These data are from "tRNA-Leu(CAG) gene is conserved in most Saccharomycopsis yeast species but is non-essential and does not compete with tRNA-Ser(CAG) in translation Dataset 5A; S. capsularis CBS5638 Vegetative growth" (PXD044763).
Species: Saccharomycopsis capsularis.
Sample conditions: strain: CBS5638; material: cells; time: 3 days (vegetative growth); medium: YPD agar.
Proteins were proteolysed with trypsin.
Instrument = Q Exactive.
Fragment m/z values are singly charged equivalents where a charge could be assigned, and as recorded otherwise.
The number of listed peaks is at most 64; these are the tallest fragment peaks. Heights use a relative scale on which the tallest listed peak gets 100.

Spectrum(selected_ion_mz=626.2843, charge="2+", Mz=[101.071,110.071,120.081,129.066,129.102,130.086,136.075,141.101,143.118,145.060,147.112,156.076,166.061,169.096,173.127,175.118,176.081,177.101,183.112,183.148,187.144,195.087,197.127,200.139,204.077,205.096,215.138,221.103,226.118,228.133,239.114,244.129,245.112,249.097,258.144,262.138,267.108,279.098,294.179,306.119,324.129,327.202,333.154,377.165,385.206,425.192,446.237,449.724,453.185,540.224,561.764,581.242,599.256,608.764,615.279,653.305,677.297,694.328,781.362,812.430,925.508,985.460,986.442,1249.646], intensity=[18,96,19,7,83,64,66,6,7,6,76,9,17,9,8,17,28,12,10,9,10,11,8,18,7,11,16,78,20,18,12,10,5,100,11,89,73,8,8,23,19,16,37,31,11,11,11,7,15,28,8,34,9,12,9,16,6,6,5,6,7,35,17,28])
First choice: EHGFQIYDDK
How sure: 99%
Monoisotopic mass: 1250.5568 Da; Precursor mass error: -2.2 ppm; Explained intensity: 69%; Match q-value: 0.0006; Stretches of unproven order: none
What each peak is: 101.071: immonium Q; 110.071: immonium H; 120.081: immonium F; 129.102: y1-H2O; 130.086: y1-NH3; 136.075: immonium Y; 147.112: y1; 177.101: int GF-CO; 195.087: int HG; 205.096: int GF; 239.114: a2; 244.129: y2-H2O; 245.112: y2-NH3; 249.097: b2-H2O; 262.138: y2; 267.108: b2; 279.098: int YD; 306.119: b3-H2O; 324.129: b3; 333.154: int GFQ; 377.165: y3; 446.237: int GFQI; 453.185: b4-H2O; 540.224: y4; 561.764: y9++; 581.242: b5-H2O; 599.256: b5; 653.305: y5; 694.328: b6-H2O; 781.362: y6; 985.460: y8